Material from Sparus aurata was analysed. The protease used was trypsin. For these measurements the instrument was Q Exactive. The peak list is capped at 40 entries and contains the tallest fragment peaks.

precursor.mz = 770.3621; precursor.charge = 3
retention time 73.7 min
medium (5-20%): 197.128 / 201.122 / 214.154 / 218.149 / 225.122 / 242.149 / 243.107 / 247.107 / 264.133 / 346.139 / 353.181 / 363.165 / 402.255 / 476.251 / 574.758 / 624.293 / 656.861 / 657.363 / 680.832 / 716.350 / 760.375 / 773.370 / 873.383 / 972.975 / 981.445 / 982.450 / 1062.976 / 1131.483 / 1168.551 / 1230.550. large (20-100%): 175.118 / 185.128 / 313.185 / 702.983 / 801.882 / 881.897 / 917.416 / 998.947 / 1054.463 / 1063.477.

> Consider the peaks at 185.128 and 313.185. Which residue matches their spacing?
The distance between the peaks is 128.057, which fits the residue mass of glutamine (Q), 128.059.

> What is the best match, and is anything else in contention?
{"ALQYAC[Carbamidomethyl]GNALVC[Carbamidomethyl]ENVEDARR": 0.99}

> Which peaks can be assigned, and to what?
175.118: y1 +R, 402.255: y3 +AR, 574.758: y9^2, 624.293: y10^2 +V, 680.832: y11^2 +L, 716.350: y12^2 +A, 773.370: y13^2 +N, 801.882: y14^2 +G, 881.897: y15^2 +C[Carbamidomethyl], 917.416: y16^2 +A, 998.947: y17^2 +Y, 1062.976: y18^2 +Q, 185.128: b2 +AL, 313.185: b3 +Q, 476.251: b4 +Y, 1131.483: y9-NH3, 1230.550: y10-NH3, 873.383: y15-NH3^2, 1054.463: y18-NH3^2, 214.154: internal LQ-CO, 242.149: internal LQ, 243.107: internal GNA, 363.165: internal QYA, 1063.477: y18^2 13C

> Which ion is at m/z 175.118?
Peak m/z 175.118 -> y1: the last residue (R), charge 1+.

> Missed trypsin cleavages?
Missed sites: 1, after R19.